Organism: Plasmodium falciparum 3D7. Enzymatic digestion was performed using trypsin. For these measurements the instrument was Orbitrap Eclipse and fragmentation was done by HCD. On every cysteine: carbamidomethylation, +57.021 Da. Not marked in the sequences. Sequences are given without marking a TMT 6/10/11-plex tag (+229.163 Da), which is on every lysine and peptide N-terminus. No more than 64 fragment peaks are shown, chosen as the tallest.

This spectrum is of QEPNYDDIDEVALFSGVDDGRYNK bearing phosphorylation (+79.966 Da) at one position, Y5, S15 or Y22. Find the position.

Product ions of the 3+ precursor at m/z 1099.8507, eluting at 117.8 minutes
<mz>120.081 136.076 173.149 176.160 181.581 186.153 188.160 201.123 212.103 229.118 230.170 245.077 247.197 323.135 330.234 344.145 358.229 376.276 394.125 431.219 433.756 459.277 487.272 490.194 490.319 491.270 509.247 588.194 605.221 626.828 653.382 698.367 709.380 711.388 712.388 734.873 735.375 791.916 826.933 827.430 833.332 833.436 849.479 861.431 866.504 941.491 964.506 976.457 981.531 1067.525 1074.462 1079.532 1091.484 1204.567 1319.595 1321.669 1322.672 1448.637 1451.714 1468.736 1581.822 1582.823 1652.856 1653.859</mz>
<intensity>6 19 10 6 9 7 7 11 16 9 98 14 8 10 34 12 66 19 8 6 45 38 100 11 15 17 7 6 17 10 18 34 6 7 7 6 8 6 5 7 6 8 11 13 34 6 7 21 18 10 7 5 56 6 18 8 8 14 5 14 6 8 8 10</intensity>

The observation of y5++ at 433.756, y5 at 866.504 and y6 at 981.531 is consistent with S15 and inconsistent with Y22. Take b6 at 976.457, b7 at 1091.484 and b9 at 1319.595: this evidence fits S15 and not Y5. The peptide is QEPNYDDIDEVALFS[Phospho]GVDDGRYNK, with the modification on S15.

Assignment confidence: very strong
Marked peaks: b2 = 487.272, whole tag = 230.170, b1 = 358.229, b7 = 1091.484, y5++ = 433.756, a2 = 459.277, a1 = 330.234, y5 = 866.504, b4 = 698.367, b6 = 976.457, imm. Y = 136.076, y1 = 376.276, b9 = 1319.595, y6 = 981.531, y3 = 653.382, y6++ = 491.270, PNYDD internal = 605.221, PN internal = 212.103, y2 = 490.319, DE internal = 245.077, y11-H3PO4 = 1468.736, b10 = 1448.637, b5 = 861.431, DDI internal = 344.145, PNYD internal = 490.194, y5-NH3 = 849.479, DI-CO internal = 201.123, y13-H3PO4 isotope = 1653.859, y9++ = 626.828, DI internal = 229.118, y11-H3PO4++ isotope = 735.375, a5 = 833.436, y10-H3PO4 isotope = 1322.672, YDD internal = 394.125, y13-H3PO4 = 1652.856, y10-H3PO4 = 1321.669, y12-H3PO4 isotope = 1582.823, y13-H3PO4++ isotope = 827.430, b7-NH3 = 1074.462, y6-NH3 = 964.506, b8 = 1204.567, imm. F = 120.081, y11-H3PO4++ = 734.873, y12-H3PO4 = 1581.822, y13-H3PO4++ = 826.933, y7-NH3 = 1079.532